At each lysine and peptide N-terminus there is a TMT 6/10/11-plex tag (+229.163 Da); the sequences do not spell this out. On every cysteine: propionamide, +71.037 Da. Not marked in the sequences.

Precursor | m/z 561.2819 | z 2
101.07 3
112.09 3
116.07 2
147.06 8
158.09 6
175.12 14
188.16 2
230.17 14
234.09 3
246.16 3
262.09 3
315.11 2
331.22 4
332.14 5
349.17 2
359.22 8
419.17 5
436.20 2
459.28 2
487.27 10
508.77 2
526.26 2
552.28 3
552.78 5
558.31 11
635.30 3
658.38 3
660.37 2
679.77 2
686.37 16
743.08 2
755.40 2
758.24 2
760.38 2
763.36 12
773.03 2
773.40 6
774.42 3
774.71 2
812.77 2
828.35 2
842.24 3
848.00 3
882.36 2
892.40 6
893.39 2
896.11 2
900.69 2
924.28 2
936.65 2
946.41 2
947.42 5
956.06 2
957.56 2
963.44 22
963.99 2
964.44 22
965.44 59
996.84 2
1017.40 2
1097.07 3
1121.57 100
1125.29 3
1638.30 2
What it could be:
1) EQAQSCR (very strong)
Molecular formula: C41[13C]4H77N14[15N]O16S
Theoretical neutral mass: 1120.5498 Da
Intensity explained: 55%
Bond coverage: 6 of 6
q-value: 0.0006
From protein: Spectrin alpha chain, non-erythrocytic 1 (Sptan1, P16546)
Neutral mass: 1120.549 Da
Order not shown by the fragments: none
Peak annotations: {"175.12": "y1", "349.17": "y2", "436.20": "y3", "635.30": "y5", "763.36": "y6", "359.22": "b1", "487.27": "b2", "558.31": "b3", "686.37": "b4", "773.40": "b5", "158.09": "y1-NH3", "332.14": "y2-NH3", "419.17": "y3-NH3", "755.40": "b5-H2O", "331.22": "a1", "459.28": "a2", "658.38": "a4", "552.28": "p-H2O 2+", "552.78": "p-NH3 2+", "1121.57": "p", "101.07": "immonium Q", "112.09": "immonium R-NH3", "230.17": "whole tag"}

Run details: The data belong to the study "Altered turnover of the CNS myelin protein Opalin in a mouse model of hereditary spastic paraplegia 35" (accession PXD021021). The sample is from Mus musculus. Conditions of this sample: material: brain myelin; mixed conditions: wild type and FA2H knockout at 6, 13 and 17 months. Digestion: trypsin. Tandem mass spectra were obtained on LTQ Orbitrap Velos. The peak lists were processed by MaxQuant, which moves fragments of known charge to their 1+ m/z.